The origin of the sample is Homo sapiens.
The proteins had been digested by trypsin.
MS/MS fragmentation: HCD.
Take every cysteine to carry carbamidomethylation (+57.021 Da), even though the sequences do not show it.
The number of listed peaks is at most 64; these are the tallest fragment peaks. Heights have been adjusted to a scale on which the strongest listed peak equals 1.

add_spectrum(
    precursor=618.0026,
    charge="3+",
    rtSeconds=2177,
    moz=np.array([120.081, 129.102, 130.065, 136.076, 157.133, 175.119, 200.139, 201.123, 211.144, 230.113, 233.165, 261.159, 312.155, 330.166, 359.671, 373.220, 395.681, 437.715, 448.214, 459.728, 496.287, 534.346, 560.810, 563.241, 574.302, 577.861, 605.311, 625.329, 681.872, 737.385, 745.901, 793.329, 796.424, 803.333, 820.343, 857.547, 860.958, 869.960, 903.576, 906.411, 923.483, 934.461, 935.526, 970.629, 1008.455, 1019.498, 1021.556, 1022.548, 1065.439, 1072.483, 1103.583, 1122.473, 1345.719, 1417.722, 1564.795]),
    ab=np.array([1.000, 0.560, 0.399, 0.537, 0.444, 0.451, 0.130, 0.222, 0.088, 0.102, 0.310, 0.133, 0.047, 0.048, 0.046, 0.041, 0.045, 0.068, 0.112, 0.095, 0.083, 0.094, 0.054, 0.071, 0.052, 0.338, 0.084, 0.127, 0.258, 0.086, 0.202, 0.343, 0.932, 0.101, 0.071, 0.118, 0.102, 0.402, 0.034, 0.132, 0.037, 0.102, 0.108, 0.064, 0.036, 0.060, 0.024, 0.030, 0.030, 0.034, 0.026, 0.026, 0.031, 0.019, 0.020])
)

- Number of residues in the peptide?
  Residues: 15.

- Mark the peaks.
  y1 +R 175.119 | y8²⁺ 496.287 | y9²⁺ +E 560.810 | y10²⁺ +E 625.329 | y11²⁺ +L 681.872 | y12²⁺ +Q 745.901 | y13²⁺ +T 796.424 | y14²⁺ +F 869.960 | b2 +IF 261.159 | b13 1564.795 | y9-NH3 1103.583 | y11-NH3 1345.719 | y12-NH3²⁺ 737.385 | y14-H2O²⁺ 860.958 | a2 233.165 | internal TQ 230.113 | internal SEL-H2O 312.155 | internal SEL 330.166 | F immonium 120.081

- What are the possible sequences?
  1. IFTQLEEFRASELLR, probability 99%

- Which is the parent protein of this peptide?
  RNA helicase aquarius (AQR, O60306), residues 1004 to 1018.